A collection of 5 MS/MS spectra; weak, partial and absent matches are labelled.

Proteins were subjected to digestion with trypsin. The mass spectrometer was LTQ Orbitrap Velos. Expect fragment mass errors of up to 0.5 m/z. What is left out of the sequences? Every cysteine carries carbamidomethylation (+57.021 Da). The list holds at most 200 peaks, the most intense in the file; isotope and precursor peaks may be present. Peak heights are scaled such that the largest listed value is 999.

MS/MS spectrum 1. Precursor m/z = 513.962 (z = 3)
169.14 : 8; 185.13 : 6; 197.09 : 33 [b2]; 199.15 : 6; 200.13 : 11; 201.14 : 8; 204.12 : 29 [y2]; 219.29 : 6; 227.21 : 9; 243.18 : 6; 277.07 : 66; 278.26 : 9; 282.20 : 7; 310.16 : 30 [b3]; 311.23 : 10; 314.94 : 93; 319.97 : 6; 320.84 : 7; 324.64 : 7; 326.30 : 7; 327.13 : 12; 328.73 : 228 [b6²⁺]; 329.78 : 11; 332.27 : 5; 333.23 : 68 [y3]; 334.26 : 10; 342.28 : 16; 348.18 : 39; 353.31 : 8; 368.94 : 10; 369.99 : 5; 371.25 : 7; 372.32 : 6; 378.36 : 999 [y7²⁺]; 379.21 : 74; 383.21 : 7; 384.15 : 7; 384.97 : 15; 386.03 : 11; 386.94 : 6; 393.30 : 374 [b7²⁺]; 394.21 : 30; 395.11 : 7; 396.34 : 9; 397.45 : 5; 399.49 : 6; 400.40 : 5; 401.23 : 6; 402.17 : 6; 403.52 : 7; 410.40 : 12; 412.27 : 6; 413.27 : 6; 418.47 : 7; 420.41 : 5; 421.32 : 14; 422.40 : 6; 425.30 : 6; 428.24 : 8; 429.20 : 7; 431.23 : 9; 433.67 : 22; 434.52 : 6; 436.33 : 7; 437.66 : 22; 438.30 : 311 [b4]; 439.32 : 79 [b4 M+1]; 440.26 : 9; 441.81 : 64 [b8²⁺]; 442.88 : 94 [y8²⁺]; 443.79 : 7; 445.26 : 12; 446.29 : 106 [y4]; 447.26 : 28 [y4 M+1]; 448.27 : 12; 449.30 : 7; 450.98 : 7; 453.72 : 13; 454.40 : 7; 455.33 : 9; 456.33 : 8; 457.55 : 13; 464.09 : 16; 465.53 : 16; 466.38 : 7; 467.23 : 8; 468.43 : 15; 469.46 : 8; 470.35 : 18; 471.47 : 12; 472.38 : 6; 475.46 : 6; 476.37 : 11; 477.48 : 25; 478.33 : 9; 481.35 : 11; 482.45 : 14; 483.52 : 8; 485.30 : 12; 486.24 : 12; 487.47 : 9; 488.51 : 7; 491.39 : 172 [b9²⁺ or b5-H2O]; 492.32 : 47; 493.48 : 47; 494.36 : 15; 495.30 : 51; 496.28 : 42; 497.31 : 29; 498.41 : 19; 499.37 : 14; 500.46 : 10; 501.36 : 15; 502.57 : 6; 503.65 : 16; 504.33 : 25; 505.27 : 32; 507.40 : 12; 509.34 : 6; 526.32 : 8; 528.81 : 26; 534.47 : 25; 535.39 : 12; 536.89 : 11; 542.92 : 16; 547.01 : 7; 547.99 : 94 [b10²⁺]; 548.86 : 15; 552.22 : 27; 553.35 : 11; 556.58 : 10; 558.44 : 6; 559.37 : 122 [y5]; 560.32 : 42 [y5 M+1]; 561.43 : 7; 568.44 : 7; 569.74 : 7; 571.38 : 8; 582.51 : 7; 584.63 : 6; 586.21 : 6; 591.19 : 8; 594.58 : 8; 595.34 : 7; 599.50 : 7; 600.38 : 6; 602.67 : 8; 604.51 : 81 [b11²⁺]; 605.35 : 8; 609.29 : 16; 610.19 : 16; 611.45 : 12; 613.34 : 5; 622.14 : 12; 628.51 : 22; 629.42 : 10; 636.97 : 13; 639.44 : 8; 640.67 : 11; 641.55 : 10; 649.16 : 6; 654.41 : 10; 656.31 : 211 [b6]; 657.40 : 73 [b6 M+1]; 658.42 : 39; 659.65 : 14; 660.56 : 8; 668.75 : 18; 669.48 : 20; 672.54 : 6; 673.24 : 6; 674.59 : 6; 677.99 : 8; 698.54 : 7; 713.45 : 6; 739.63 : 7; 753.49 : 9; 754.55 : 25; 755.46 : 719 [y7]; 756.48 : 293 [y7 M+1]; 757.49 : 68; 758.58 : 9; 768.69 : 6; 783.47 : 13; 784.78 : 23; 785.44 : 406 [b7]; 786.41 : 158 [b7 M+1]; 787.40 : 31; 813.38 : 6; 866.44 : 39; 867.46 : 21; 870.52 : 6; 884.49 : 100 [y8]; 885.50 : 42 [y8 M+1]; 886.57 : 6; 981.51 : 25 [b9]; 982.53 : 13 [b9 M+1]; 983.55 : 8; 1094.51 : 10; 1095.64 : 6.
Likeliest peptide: (+26.02)-LGIQAFEPVLIEGK
ID confidence: 85%
PTMs: an acetaldehyde adduct on the N-terminus | Order not fixed by the main ion series: L1-G2, A5-F6, G13-K14

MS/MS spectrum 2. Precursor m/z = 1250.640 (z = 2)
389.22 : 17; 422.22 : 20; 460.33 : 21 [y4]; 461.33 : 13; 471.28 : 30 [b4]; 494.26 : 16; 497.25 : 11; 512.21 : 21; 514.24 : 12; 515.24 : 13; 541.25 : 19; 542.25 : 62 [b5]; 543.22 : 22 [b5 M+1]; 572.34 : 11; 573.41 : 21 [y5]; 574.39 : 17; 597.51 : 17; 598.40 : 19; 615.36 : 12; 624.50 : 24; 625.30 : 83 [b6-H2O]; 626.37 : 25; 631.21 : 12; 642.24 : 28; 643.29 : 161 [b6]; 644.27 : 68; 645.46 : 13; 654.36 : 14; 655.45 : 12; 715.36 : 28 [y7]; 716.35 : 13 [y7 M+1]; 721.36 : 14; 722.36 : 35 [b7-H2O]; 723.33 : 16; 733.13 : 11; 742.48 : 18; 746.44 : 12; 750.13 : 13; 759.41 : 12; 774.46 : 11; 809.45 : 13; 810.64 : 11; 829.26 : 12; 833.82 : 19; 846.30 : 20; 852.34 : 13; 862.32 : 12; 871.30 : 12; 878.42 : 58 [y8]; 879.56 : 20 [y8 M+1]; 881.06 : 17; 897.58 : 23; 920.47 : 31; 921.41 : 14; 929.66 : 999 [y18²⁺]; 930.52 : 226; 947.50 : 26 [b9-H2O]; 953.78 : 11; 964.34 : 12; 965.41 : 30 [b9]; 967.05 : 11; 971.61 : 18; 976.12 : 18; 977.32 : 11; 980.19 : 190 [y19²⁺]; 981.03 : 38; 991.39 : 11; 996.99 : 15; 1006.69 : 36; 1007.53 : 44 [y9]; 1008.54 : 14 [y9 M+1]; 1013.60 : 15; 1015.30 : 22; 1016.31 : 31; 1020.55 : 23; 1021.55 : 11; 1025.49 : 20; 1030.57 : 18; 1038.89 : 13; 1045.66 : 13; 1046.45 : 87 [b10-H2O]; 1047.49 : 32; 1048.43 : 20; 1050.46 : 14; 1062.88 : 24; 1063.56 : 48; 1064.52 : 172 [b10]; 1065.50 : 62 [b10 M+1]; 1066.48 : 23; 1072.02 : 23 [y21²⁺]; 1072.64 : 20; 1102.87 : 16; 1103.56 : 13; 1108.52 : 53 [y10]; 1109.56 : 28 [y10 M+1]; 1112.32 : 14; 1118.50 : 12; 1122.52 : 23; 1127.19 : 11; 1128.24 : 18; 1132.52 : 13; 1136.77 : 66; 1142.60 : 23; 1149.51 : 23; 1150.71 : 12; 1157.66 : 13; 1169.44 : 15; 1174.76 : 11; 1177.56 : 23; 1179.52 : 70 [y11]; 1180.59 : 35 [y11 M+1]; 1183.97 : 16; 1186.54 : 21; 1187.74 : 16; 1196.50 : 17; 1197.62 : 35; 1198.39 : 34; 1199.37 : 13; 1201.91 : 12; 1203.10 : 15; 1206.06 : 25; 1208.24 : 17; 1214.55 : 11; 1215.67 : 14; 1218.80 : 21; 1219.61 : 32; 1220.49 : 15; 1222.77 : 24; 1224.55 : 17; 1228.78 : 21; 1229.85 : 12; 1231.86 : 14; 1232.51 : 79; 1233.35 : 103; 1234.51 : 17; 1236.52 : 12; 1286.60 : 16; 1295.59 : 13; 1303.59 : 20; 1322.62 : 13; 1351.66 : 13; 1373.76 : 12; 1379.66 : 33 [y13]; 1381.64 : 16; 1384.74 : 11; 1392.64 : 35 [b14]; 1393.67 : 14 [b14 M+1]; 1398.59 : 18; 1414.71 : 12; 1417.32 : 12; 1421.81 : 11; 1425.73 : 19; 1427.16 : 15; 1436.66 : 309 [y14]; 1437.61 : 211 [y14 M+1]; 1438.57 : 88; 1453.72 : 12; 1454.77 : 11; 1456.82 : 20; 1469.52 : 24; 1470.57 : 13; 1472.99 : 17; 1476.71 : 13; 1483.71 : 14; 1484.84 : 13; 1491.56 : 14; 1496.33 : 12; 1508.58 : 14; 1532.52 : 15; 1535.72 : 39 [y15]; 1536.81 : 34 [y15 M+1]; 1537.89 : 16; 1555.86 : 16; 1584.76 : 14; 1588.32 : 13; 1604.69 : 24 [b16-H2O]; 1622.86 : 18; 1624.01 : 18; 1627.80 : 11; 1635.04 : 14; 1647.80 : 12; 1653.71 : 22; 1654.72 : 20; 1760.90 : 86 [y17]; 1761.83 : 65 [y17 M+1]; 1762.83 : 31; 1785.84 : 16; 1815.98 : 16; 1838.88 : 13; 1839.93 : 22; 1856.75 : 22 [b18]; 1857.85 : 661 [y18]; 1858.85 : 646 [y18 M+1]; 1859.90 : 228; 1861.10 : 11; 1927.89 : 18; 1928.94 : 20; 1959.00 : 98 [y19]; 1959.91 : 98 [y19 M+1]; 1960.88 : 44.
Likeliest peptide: DIQ(+0.98)LATPPQVGEAATEYAALAELK
ID confidence: 95%
PTMs: deamidation on Q3 | Order not fixed by the main ion series: D1-Q3, P8-Q9, E12-A13, A21-K24

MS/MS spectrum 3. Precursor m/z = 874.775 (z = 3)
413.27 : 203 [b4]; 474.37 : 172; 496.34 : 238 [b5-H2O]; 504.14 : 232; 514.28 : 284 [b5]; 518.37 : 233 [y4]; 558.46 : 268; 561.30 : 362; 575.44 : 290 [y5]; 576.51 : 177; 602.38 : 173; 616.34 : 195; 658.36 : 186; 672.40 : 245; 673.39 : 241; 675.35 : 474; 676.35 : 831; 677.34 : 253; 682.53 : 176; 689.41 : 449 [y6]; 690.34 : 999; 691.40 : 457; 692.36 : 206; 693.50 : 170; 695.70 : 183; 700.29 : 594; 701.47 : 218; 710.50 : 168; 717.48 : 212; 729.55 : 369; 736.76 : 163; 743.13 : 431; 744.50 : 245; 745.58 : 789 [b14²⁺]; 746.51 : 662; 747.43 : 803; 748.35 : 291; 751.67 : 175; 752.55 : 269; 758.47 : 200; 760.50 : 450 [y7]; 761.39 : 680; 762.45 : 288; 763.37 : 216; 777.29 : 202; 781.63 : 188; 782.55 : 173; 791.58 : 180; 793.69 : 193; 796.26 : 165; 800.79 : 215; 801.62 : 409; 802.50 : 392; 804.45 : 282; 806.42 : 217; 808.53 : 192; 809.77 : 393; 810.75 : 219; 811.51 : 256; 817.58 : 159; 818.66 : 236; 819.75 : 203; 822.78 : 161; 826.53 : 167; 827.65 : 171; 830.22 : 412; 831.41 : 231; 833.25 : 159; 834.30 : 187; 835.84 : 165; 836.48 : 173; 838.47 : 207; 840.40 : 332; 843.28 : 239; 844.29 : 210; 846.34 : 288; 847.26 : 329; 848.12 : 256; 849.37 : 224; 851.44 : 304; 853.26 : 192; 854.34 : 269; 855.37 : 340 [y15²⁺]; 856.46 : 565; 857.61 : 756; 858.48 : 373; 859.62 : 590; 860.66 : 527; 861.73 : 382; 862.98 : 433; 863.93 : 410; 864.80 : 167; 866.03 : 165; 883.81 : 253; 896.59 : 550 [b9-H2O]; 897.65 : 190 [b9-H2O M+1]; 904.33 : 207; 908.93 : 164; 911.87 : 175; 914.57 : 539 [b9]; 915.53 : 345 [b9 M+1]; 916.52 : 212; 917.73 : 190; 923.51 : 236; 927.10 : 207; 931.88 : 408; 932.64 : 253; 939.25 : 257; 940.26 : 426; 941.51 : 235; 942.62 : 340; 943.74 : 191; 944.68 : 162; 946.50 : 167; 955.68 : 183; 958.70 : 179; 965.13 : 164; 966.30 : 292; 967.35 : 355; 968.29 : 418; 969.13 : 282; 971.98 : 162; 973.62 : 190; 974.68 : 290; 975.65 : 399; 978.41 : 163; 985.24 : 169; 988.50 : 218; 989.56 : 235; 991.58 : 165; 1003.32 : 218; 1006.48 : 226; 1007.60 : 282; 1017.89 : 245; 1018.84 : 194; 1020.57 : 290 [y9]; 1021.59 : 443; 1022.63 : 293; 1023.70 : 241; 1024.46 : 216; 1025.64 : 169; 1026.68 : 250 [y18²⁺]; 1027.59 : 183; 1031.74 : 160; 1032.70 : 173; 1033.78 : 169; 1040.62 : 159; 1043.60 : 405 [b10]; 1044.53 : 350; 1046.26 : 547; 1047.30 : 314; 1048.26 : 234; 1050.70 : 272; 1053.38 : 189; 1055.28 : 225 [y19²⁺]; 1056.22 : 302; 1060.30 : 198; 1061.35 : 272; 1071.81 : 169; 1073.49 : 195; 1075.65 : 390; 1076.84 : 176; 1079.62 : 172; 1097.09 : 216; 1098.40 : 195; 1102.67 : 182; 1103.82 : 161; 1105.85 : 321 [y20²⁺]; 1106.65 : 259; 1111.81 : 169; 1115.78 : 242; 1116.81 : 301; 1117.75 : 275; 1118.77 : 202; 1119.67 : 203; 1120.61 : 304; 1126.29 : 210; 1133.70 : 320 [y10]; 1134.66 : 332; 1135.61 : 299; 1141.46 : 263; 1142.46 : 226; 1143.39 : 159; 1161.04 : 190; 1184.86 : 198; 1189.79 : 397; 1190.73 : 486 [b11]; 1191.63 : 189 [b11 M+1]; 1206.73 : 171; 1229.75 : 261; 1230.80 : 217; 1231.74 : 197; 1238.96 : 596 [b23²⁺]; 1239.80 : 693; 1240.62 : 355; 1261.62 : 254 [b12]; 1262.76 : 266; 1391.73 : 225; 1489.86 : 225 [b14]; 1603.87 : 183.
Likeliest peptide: LDIATGETIEFAEVLM(+15.99)IANGEE(+14.02)VK
ID confidence: 55%
Alternative assignments: LDIATGETIEFAEVLM(+15.99)IANGE(+14.02)EVK 30%
Positional isomers that this scan does not fully resolve.

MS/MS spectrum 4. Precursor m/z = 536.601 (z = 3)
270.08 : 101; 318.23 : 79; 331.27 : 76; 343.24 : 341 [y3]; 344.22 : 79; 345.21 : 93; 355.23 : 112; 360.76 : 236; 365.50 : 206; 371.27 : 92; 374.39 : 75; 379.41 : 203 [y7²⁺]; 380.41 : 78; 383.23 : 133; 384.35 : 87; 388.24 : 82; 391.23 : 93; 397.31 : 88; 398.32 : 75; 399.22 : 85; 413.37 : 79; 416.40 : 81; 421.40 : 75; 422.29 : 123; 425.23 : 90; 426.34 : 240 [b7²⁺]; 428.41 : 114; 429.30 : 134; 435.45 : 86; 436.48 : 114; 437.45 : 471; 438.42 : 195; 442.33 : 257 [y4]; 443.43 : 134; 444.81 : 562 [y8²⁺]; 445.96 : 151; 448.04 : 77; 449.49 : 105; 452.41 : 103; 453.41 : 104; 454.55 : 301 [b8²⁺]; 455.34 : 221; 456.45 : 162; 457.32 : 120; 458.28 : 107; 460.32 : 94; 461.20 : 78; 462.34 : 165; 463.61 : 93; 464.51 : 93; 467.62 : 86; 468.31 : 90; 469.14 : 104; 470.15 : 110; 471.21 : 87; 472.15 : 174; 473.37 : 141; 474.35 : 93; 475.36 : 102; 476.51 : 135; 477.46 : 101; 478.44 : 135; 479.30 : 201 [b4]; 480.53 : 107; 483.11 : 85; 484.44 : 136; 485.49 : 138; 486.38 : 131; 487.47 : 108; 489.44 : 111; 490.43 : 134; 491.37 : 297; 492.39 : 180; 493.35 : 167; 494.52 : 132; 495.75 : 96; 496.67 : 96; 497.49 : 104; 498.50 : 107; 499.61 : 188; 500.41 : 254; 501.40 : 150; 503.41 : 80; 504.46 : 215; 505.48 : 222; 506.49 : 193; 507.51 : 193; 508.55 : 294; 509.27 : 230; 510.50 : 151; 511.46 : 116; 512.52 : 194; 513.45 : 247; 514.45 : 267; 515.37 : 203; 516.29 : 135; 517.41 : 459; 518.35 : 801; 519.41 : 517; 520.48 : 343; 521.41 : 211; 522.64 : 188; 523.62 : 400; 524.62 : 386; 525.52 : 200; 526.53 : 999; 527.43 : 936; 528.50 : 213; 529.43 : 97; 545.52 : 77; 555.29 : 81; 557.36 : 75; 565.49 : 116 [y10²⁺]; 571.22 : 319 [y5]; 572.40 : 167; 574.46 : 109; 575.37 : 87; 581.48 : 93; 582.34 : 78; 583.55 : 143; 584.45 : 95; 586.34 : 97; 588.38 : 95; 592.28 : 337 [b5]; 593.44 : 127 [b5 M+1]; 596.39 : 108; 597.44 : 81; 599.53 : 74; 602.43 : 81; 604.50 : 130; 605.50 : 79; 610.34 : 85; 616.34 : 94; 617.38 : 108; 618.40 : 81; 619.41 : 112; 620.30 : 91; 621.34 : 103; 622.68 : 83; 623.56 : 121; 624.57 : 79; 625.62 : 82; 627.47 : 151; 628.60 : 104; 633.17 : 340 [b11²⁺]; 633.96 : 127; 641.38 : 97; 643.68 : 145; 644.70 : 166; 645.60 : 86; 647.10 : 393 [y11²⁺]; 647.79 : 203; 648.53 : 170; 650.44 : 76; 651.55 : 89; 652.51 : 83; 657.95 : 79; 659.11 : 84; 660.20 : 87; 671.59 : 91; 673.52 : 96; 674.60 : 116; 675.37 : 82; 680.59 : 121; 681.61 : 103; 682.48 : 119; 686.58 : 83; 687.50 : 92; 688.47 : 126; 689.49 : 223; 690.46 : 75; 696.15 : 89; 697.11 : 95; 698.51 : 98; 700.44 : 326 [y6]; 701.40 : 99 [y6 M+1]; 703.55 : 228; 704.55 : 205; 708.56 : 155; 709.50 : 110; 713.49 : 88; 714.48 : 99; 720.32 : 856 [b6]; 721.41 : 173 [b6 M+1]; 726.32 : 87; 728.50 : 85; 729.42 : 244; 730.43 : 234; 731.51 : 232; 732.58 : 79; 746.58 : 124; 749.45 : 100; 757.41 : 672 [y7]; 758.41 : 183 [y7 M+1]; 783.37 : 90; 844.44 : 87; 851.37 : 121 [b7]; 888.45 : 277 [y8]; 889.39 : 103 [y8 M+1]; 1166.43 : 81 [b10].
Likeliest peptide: VTDYLQMGQ(+0.98)EVPVK
ID confidence: 95%
PTMs: deamidation on Q9 | Order not fixed by the main ion series: V1-D3, P12-K14

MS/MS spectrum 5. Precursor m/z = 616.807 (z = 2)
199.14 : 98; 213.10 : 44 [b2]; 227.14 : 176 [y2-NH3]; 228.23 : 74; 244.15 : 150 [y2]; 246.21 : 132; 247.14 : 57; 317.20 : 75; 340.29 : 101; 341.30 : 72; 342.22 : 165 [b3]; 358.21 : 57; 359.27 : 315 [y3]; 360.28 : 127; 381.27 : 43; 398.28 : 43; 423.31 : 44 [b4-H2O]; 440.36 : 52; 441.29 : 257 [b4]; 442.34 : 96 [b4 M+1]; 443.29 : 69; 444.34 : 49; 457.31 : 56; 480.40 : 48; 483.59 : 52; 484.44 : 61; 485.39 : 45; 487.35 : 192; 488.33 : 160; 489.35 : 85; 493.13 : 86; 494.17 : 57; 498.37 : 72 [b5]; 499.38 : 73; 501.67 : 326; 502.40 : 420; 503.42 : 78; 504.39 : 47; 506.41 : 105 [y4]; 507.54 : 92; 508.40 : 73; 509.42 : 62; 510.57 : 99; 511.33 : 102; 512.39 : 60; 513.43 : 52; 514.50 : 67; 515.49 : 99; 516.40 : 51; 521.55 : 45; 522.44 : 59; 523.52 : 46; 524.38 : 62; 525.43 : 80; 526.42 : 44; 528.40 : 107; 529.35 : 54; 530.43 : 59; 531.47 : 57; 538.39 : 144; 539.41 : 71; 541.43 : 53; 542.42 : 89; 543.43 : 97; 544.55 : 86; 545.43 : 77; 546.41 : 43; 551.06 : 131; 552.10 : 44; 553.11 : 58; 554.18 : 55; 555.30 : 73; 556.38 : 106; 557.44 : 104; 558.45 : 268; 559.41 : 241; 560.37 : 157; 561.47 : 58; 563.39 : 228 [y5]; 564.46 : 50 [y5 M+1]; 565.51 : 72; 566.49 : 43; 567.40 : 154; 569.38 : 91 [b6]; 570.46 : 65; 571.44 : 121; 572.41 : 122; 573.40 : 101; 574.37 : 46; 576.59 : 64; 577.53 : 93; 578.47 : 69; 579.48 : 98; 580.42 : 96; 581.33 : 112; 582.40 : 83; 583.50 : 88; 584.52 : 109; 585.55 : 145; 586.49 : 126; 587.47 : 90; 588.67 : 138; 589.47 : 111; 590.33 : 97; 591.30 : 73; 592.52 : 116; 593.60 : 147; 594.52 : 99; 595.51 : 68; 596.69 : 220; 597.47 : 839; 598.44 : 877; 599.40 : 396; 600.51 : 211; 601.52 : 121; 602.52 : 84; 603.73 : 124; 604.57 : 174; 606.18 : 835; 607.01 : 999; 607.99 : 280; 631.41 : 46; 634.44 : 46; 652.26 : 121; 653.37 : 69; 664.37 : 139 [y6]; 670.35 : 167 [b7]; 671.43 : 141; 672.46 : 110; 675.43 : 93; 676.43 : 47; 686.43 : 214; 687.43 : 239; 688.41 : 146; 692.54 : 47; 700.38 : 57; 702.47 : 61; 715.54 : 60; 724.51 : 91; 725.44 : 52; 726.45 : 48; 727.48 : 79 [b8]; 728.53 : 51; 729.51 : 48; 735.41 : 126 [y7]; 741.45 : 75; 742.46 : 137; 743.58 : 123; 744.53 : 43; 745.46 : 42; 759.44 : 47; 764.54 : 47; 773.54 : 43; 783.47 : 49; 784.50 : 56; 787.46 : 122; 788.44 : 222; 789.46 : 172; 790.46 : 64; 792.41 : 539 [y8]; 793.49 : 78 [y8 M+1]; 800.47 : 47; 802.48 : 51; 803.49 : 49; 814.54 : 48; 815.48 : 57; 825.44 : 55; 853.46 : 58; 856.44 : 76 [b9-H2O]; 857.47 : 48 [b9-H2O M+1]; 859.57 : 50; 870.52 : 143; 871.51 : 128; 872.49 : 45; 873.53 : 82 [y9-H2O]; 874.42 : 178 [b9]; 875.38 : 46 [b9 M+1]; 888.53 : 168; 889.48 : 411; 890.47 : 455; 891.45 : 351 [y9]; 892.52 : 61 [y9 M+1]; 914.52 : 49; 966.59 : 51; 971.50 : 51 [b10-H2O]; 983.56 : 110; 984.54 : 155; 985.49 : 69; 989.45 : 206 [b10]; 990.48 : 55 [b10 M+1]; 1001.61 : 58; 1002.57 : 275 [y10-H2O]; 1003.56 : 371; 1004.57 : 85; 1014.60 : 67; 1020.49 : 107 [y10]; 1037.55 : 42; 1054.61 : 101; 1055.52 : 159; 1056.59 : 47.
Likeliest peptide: (+42.01)-GLEVGATGFDPK
ID confidence: 85%
PTMs: acetylation on the N-terminus | Order not fixed by the main ion series: G1-L2, P11-K12